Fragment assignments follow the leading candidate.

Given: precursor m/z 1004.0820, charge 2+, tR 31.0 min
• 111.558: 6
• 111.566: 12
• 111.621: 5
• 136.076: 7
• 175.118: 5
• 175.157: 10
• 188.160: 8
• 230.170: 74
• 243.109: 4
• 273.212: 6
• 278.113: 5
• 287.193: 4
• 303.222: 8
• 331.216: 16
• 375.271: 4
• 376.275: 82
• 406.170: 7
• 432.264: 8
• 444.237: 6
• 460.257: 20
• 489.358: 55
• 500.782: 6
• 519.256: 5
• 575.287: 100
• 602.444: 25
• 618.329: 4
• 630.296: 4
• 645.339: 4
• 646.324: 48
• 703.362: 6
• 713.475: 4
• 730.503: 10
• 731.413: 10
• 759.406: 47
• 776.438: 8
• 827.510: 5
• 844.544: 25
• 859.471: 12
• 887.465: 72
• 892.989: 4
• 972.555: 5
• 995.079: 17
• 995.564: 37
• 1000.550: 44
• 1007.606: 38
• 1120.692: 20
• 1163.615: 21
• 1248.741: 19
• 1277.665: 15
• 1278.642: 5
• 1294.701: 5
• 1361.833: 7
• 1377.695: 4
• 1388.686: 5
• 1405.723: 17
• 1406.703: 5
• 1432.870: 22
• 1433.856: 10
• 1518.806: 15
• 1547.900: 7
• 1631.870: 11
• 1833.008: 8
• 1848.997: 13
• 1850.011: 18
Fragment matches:
m/z 376.275: y1
m/z 489.358: y2
m/z 602.444: y3
m/z 730.503: y4
m/z 844.544: y5
m/z 1007.606: y6
m/z 1120.692: y7
m/z 1248.741: y8
m/z 1361.833: y9
m/z 1432.870: y10
m/z 1547.900: y11
m/z 331.216: b1
m/z 460.257: b2
m/z 575.287: b3
m/z 646.324: b4
m/z 759.406: b5
m/z 887.465: b6
m/z 1000.550: b7
m/z 1163.615: b8
m/z 1277.665: b9
m/z 1405.723: b10
m/z 1518.806: b11
m/z 1631.870: b12
m/z 713.475: y4-NH3
m/z 827.510: y5-NH3
m/z 1388.686: b10-NH3
m/z 303.222: a1
m/z 432.264: a2
m/z 618.329: a4
m/z 731.413: a5
m/z 859.471: a6
m/z 972.555: a7
m/z 995.079: precursor-H2O(2+)
m/z 995.564: precursor-NH3(2+)
m/z 243.109: internal NQ
m/z 278.113: internal YN
m/z 406.170: internal YNQ
m/z 519.256: internal QLYN
m/z 136.076: imm(Y)
m/z 230.170: whole tag
Peptide call: (+229.16)-TEDALQLYNQIIK(+229.16) [99%]
Theoretical neutral mass: 2006.1454 Da
Bond coverage: 12 of 12
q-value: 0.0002
Stretches of unproven order: none

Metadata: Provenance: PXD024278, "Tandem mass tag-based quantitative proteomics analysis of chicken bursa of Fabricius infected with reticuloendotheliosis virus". Sampled organism(s): Gallus gallus. Experimental condition: strain: specific-pathogen-free chicken; material: bursa of Fabricius; fraction: 5. Protease used: trypsin. Data were collected with HCD fragmentation on Q Exactive Plus.